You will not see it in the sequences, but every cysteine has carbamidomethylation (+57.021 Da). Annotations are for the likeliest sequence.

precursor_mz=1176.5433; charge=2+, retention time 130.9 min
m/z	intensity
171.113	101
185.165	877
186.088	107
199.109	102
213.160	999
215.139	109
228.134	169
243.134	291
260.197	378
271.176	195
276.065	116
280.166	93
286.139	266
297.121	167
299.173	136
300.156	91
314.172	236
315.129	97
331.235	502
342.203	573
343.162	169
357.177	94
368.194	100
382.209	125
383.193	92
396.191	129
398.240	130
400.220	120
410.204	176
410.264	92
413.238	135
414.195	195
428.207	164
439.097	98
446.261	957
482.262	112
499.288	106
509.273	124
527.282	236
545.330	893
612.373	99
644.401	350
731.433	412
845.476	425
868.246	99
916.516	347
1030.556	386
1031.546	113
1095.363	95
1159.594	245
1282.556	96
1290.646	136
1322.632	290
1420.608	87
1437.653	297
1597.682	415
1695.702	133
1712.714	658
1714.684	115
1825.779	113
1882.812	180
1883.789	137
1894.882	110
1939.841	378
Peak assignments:
y2 260.197
y3 331.235
y4 446.261
y5 545.330
y6 644.401
y7 731.433
y8 845.476
y9 916.516
y10 1030.556
y11 1159.594
y12 1322.632
y13 1437.653
y14 1597.682
y15 1712.714
y16 1825.779
y17 1882.812
y18 1939.841
b2 213.160
b3 342.203
b4 413.238
b6 527.282
y15-NH3 1695.702
b6-H2O 509.273
a2 185.165
a6 499.288
int. GL 171.113
int. NA 186.088
int. LE-CO 215.139
int. GGL 228.134
int. LE 243.134
int. DC 276.065
int. GLD 286.139
int. ENA-H2O 297.121
int. AGGL 299.173
int. DAL 300.156
int. LEA 314.172
int. ENA 315.129
int. GGLD 343.162
int. NSVV 400.220
int. CDM[Dioxidation] 439.097
Peptide: VLEAGGLDCDM[Dioxidation]ENANSVVDALK
Confidence in the match: strong, 85%
Mods: dioxidation on M11
Calculated monoisotopic mass: 2351.0621 Da
Precursor mass error: +4.2 ppm
Intensity explained: 81%
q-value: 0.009
Measured neutral mass: 2351.072 Da
Order not shown by the fragments: V1-L2, L21-K22

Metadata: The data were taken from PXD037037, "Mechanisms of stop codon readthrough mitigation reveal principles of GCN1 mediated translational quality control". The study's record names Caenorhabditis elegans and Homo sapiens. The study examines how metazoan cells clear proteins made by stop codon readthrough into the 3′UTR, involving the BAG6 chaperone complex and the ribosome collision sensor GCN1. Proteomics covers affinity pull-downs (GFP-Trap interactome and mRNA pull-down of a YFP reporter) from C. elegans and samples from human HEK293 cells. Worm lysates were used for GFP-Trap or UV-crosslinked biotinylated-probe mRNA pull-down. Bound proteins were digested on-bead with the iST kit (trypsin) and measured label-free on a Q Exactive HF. Proteins were subjected to digestion with trypsin. Fragmentation was carried out by HCD, with Q Exactive HF as the instrument.